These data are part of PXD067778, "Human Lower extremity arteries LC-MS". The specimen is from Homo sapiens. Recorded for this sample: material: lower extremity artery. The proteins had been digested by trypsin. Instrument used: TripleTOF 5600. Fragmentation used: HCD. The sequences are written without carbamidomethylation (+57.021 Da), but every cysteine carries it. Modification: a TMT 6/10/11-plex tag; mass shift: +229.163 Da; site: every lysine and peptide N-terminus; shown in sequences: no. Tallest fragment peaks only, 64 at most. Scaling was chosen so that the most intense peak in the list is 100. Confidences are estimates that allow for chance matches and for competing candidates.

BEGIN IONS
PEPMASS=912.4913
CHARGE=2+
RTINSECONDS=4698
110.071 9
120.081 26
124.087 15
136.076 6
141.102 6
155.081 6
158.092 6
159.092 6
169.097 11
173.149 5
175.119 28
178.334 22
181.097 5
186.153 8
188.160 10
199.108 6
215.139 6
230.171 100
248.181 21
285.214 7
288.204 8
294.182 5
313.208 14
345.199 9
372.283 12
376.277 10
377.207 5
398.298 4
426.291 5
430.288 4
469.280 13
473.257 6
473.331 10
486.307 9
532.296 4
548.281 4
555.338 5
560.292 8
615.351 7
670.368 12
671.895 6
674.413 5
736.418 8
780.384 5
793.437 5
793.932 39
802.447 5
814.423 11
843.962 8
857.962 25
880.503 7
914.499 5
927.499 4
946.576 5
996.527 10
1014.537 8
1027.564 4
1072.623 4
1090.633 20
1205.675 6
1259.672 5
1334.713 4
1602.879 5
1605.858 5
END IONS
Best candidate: M[Oxidation]IEN[Deamidated]GSLSFLPTLR (0.99)
Mods: oxidation on M1 and deamidation on N4
Molecular formula: C78[13C]4H135N18[15N]O25S
Mass error: -1.2 ppm
Intensity explained: 43%
Backbone bonds with an ion: 8 of 13
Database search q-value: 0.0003
Source protein: Biglycan (BGN, P21810)
Position in protein: 267-280
Species: Homo sapiens
Neutral mass: 1822.968 Da
Order not fixed by the main ion series: G5-S6, L7-L10, P11-T12
Fragment annotation: F immonium (120.08), y1-NH3 (158.09), y1 (175.12), cleaved tag (230.17), y2 (288.20), b1 (377.21), b2-CH4SO (426.29), y4-NH3 (469.28), y4 (486.31), b3-CH4SO (555.34), b4-CH4SO (670.37), b6-CH4SO (814.42), prec-CH4SO 2+ (880.50), b7-CH4SO (927.50), y8 (946.58), b8-CH4SO (1014.54), y10-H2O (1072.62), y10 (1090.63), y11 (1205.68), y12 (1334.71)